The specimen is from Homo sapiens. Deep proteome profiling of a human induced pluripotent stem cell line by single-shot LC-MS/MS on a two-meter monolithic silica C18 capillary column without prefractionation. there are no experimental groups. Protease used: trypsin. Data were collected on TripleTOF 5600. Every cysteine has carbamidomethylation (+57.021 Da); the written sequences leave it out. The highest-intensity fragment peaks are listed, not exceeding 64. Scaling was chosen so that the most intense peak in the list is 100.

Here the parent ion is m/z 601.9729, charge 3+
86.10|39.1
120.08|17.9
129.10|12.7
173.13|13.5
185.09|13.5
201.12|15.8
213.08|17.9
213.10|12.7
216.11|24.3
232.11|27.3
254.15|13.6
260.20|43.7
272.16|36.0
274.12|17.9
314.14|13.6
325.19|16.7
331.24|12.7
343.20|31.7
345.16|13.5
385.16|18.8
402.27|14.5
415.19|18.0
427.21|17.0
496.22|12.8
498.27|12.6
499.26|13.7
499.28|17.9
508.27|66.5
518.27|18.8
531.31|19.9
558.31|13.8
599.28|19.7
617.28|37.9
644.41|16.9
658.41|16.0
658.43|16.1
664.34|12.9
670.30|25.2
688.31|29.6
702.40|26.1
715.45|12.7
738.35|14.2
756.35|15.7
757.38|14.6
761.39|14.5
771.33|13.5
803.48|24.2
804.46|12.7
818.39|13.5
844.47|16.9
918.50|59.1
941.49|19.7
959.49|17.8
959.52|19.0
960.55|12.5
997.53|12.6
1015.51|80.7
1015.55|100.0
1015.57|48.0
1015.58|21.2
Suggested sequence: LCASGAGATPDTAIEEIK (probable, 90%)
Formula: C75H126N20O29S
Theoretical neutral mass: 1802.8720 Da
From protein: Cytosolic Fe-S cluster assembly factor NUBP1 (NUBP1, P53384)
Observed mass: 1802.897 Da
Order not shown by the fragments: L1-C2, S4-G7, D11-T12, A13-I14, I17-K18
Assigned peaks: imm(L/I) at 86.10, y2 at 260.20, b2 at 274.12, internal-TPD at 314.14, y6-NH3++ at 343.20, b3 at 345.16, y9-H2O++ at 499.26, y9++ at 508.27, y4 at 518.27, b7 at 617.28, b8-H2O at 670.30, b8 at 688.31, y6 at 702.40, y16-NH3++ at 757.38, b9-H2O at 771.33, y8 at 918.50, y9-H2O at 997.53, y9 at 1015.55